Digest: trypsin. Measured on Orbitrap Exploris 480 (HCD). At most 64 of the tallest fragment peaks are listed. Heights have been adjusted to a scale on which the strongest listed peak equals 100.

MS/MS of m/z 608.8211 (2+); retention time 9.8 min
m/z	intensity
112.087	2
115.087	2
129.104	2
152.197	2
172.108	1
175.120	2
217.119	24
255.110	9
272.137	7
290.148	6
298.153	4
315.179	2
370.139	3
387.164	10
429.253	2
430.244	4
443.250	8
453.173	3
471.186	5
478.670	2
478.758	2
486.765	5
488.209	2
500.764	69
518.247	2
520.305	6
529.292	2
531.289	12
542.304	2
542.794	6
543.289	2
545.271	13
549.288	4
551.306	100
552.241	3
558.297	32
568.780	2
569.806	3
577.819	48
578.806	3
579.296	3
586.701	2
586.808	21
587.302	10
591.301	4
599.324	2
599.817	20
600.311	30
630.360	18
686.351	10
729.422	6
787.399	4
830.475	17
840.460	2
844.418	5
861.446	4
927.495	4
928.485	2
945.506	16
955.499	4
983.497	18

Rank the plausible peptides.
DRDTVVTGRPT, probability 0.99

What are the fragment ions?
112.087 = Imm-R-NH3 | 217.119 = y2 | 255.110 = b2-NH3 | 272.137 = b2 | 315.179 = int. TGR | 370.139 = b3-NH3 | 387.164 = b3 | 430.244 = y4 | 471.186 = b4-NH3 | 488.209 = b4 | 500.764 = b9++ | 531.289 = y5 | 542.304 = y10-H2O++ | 542.794 = y10-NH3++ | 549.288 = b10++ | 551.306 = y10++ | 599.817 = precursor-H2O++ | 600.311 = precursor-NH3++ | 630.360 = y6 | 686.351 = b6 | 729.422 = y7 | 787.399 = b7 | 830.475 = y8 | 844.418 = b8 | 927.495 = y9-H2O | 928.485 = y9-NH3 | 945.506 = y9 | 983.497 = b9-NH3

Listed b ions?
b2, b3, b4, b6, b7, b8, b9 and b10.